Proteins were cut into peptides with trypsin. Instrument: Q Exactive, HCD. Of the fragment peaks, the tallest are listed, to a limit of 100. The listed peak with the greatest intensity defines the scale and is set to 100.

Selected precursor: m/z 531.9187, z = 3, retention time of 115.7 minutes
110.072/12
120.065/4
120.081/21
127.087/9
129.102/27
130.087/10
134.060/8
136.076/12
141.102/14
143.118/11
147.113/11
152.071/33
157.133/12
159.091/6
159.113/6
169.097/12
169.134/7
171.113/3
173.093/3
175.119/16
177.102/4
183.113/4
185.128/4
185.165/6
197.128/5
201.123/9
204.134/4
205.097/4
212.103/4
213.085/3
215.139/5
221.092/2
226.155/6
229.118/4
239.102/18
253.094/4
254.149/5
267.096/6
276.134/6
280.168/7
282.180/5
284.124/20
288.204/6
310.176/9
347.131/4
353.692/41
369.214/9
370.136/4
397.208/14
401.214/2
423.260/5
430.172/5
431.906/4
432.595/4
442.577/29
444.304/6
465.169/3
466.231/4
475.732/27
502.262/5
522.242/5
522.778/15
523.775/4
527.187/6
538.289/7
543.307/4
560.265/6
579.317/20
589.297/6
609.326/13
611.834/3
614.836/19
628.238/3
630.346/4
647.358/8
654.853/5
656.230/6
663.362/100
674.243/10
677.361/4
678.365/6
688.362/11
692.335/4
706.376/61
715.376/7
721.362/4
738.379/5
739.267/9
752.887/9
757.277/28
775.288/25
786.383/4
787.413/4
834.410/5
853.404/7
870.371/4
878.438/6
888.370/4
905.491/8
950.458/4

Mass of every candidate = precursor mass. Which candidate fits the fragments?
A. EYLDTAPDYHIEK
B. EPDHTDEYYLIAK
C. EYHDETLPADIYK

C. Matches (b and y ions) = 1 for A, 1 for B and 11 for C.

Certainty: 0.99
Annotated peaks: 147.113 [y(1)], 310.176 [y(2)], 423.260 [y(3)], 538.289 [y(4)], 609.326 [y(5)], 706.376 [y(6)], 353.692 [y(6)++], 430.172 [b(3)], 674.243 [b(5)], 775.288 [b(6)], 888.370 [b(7)], 129.102 [y(1)-H2O], 130.087 [y(1)-NH3], 688.362 [y(6)-H2O], 527.187 [b(4)-H2O], 656.230 [b(5)-H2O], 757.277 [b(6)-H2O], 870.371 [b(7)-H2O], 282.180 [int(LPA)], 284.124 [int(PAD)], 397.208 [int(LPAD)], 110.072 [imm. H], 136.076 [imm. Y]